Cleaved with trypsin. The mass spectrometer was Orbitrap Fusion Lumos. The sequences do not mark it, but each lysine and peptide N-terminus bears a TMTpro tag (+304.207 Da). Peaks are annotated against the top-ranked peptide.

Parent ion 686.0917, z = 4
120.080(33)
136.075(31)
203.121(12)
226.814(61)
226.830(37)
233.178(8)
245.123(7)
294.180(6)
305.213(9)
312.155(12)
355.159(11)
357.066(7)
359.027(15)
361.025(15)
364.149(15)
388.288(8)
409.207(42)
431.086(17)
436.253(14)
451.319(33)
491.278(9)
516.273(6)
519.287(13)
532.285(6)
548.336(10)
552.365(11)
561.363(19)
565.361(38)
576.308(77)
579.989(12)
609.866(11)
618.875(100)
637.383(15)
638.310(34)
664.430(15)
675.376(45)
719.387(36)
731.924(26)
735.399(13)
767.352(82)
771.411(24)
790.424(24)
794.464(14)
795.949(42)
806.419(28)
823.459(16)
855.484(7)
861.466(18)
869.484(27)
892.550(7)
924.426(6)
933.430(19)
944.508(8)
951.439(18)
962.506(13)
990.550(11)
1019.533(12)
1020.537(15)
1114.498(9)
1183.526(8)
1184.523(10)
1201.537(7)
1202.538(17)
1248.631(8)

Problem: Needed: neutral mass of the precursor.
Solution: Take the m/z, subtract 1.00728, multiply what remains by 4, and you get 2740.338 Da.

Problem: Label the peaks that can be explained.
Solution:
| m/z | ion |
|---|---|
| 136.075 | Imm-Y |
| 245.123 | y2-17 |
| 294.180 | int PPV |
| 305.213 | whole tag |
| 312.155 | int PVD |
| 409.207 | int PPVD |
| 436.253 | b1 |
| 519.287 | y5 |
| 576.308 | y6 |
| 638.310 | b3 |
| 675.376 | y7 |
| 767.352 | b4 |
| 806.419 | y8 |
| 933.430 | b6-18 |
| 951.439 | b6 |
| 962.506 | y10 |
| 1019.533 | y11 |
| 1020.537 | y11 M+1 |
| 1114.498 | b7 |
| 1183.526 | b8-18 |
| 1184.523 | b8-18 M+1 |
| 1201.537 | b8 |

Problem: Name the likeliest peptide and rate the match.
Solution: MSDEPSYSPPVDIGGVMVGGTVSR
Certainty: confident, 99%

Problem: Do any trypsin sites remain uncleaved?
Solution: It has none.

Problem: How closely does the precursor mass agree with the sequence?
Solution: Calculated m/z: 686.0916; error: +0.2 ppm.